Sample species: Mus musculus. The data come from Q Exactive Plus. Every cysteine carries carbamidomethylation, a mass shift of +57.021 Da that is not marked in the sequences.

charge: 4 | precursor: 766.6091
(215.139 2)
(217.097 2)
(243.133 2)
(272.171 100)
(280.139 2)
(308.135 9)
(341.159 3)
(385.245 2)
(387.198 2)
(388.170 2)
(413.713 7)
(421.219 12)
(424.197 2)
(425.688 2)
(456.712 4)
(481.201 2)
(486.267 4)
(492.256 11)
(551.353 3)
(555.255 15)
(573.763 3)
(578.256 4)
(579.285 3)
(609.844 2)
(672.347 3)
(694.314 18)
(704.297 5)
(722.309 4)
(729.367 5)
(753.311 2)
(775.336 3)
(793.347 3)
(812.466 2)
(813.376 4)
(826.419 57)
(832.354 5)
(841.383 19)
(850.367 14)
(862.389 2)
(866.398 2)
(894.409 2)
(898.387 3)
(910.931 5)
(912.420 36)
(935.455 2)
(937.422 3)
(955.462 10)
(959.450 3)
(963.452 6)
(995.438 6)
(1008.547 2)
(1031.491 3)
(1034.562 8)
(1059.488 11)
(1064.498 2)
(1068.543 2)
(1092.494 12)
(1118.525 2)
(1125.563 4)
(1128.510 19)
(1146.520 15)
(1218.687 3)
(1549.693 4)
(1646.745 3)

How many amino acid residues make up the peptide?
31 residues long.

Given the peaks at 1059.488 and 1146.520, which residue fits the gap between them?
Gap 87.032: serine (S), residue mass 87.032.

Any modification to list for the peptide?
Yes. Mods: acetylation on the N-terminus.

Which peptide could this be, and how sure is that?
[+42.0106]-AGHLASDFAFSPPPGGGDGSAGLEPGWVDPR
Probability correct: 99%

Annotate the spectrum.
272.17 → y2
387.20 → y3
486.27 → y4
672.35 → y5
729.37 → y6
826.42 → y7
413.71 → y7²⁺
955.46 → y8
1068.54 → y9
1125.56 → y10
910.93 → y19²⁺
959.45 → y20²⁺
308.14 → b3
421.22 → b4
492.26 → b5
579.29 → b6
694.31 → b7
841.38 → b8
912.42 → b9
456.71 → b9²⁺
1059.49 → b10
1146.52 → b11
573.76 → b11²⁺
862.39 → b18²⁺
894.41 → b9-H2O
1128.51 → b11-H2O
280.14 → a3
813.38 → a8
1031.49 → a10
1118.53 → a11
215.14 → internal LE-CO
243.13 → internal LE
341.16 → internal PGW
481.20 → internal DFAF
555.26 → internal PGWVD

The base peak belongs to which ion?
m/z 272.171 is labelled y2, which refers to the last 2 residues (PR), charge 1+.

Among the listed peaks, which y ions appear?
y2, y3, y4, y5, y6, y7, y8, y9, y10, y19 and y20.

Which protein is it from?
POU domain, class 5, transcription factor 1 (Pou5f1, P20263), residues 2 to 32.